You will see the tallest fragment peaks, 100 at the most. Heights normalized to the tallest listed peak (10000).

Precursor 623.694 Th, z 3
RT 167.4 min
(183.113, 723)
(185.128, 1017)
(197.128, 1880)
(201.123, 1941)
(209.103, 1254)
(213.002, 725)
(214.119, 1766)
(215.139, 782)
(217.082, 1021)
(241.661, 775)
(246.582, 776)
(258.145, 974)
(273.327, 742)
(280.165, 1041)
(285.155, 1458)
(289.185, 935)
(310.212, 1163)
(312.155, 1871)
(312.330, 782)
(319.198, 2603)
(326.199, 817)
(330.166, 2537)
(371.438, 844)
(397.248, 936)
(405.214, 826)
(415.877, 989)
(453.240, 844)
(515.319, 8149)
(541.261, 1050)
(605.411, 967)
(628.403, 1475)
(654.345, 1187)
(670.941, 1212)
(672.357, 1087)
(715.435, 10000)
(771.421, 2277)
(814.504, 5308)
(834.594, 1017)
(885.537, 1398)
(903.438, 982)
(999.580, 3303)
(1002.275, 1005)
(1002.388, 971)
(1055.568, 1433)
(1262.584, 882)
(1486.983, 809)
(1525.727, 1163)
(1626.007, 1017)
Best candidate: LSEIASAVVNAVSLPVTAK - 0.99
Molecular formula: C83H145N21O27
Explained intensity: 71%
Cleavages seen: 11 of 18
Protein's organism: Chlorobaculum tepidum
Neutral mass: 1868.060 Da
Residues the ladder does not order: L1-S2, I4-A7, P15-V16, T17-K19
Peak labels:
- 183.113: b2-18
- 185.128: int(IA)
- 197.128: int(PV)
- 201.123: b2
- 214.119: int(VN)
- 217.082: int(SE)
- 258.145: int(SAV)
- 285.155: int(VNA)
- 310.212: int(LPV)
- 312.155: b3-18
- 319.198: y3
- 330.166: b3
- 397.248: int(VSLP)
- 515.319: y5
- 628.403: y6
- 654.345: b7-18
- 672.357: b7
- 715.435: y7
- 771.421: b8
- 814.504: y8
- 885.537: y9
- 999.580: y10
- 1055.568: b11

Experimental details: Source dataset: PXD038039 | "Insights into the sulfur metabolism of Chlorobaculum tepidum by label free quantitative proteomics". Sample species: Chlorobaculum tepidum TLS. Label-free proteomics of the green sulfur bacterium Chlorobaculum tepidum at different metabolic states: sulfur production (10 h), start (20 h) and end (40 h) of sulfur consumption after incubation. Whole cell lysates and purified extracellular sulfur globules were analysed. Recorded for this sample: material: whole cell lysate; time: 20 hours post incubation. enzyme=trypsin. Fragmentation mode: HCD.